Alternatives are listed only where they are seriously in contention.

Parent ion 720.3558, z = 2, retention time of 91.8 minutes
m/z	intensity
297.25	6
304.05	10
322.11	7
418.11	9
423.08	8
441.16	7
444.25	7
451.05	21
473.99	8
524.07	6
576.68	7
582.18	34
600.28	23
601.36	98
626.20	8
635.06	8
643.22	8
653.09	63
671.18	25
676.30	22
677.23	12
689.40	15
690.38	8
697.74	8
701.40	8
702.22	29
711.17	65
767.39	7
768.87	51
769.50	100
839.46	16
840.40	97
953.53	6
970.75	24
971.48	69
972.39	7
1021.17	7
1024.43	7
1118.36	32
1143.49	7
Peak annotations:
- y3, 297.25
- y4, 444.25
- y7, 769.50
- y8, 840.40
- y9, 971.48
- y10, 1118.36
- b3, 322.11
- b5, 600.28
- b6, 671.18
- b10, 1143.49
- y9-H2O, 953.53
- b3-H2O, 304.05
- b4-H2O, 451.05
- b5-H2O, 582.18
- b6-H2O, 653.09
- a4, 441.16
- a6, 643.22
- prec-H2O^2, 711.17
- y9 M+1, 972.39
Candidate: YGTFMAPDLFGSK[Label:13C(6)]
Posterior probability: 0.99
Other contenders: none close
Modified residues: a heavy SILAC label on K13
Theoretical neutral mass: 1438.6898 Da
Mass error: +5.0 ppm
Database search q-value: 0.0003
Organism: Mus musculus
Neutral mass: 1438.697 Da

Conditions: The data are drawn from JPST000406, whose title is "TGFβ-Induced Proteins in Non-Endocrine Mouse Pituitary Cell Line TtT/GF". The sample analysed here came from Mus musculus. Sample conditions: strain: TtT/GF; material: cultured cells; silac mix: vehicle (light) and TGFβ (heavy); fraction: fraction 9. The proteins were cleaved with trypsin. Spectra from LTQ Orbitrap. Expect fragment mass errors of up to 0.5 m/z.